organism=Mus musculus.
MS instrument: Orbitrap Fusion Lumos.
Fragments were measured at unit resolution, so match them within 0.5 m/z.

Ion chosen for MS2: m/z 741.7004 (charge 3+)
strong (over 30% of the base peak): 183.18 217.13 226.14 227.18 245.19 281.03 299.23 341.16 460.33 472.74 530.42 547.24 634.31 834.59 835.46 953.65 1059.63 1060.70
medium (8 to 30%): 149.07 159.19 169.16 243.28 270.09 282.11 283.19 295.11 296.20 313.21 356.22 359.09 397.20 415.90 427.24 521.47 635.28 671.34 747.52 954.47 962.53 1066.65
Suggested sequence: LMLFS(+79.97)PPGQLPQSLSSPSTR
Estimated confidence: confident
Molecular formula: C95H156N25O32PS | Share of listed intensity explained: 49% | Protein match: Hamartin (Tsc1, Q9EP53) | Taxon: Mus musculus | Precursor neutral mass: 2222.079 Da
Marked peaks: y4 (460.33); y5 (547.24); y6 (634.31); y7 (747.52); y8 (834.59); y9 (962.53); y10 (1059.63); y10 2+ (530.42); b2 (245.19); y10-H2O 2+ (521.47); b6-H3PO4 (671.34); b9-H3PO4 (953.65); b10-H3PO4 (1066.65); a2 (217.13); y6 iso1 (635.28); y8 iso1 (835.46); b9-H3PO4 iso1 (954.47)